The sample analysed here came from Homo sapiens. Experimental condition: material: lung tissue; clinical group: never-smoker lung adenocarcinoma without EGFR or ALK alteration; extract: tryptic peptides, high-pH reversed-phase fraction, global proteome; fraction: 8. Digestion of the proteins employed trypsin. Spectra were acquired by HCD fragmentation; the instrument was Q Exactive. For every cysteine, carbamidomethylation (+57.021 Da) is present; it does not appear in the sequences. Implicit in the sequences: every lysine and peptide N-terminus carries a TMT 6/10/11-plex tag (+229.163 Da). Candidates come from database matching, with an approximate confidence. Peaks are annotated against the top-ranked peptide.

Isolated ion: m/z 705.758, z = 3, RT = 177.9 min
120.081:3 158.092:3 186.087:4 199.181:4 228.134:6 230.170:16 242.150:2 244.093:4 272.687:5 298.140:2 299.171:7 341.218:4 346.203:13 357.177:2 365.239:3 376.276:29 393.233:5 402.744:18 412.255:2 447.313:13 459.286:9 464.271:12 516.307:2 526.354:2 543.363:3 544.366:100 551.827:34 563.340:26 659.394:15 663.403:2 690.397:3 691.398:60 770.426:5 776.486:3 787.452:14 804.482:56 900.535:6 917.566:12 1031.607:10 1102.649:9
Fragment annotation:
* 158.09 = NA-CO internal
* 186.09 = NA internal
* 228.13 = VQ internal
* 230.17 = intact tag
* 242.15 = QL internal
* 244.09 = QD internal
* 272.69 = y3^2
* 299.17 = AVQ internal
* 341.22 = VQL internal
* 357.18 = IQD internal
* 365.24 = a1
* 376.28 = y1
* 393.23 = b1
* 412.26 = AVQL internal
* 447.31 = y2
* 464.27 = b2
* 526.35 = y3-H2O
* 544.37 = y3
* 563.34 = b3
* 659.39 = y4
* 663.40 = a4
* 691.40 = b4
* 770.43 = y5-NH3
* 776.49 = a5
* 787.45 = y5
* 804.48 = b5
* 900.54 = y6
* 917.57 = b6
* 1031.61 = b7
* 1102.65 = b8
Likeliest peptide: YAVQLINALIQDPAK (high, 99%)
Chemical formula: C92[13C]8H165N21[15N]2O26 | Calculated monoisotopic mass: 2114.2505 Da | Backbone bonds with an ion: 14 of 14 | Protein: Ankyrin repeat and KH domain-containing protein 1 (ANKHD1, Q8IWZ3) | Position in protein: 1754-1768 | Taxon: Homo sapiens | Observed mass: 2114.252 Da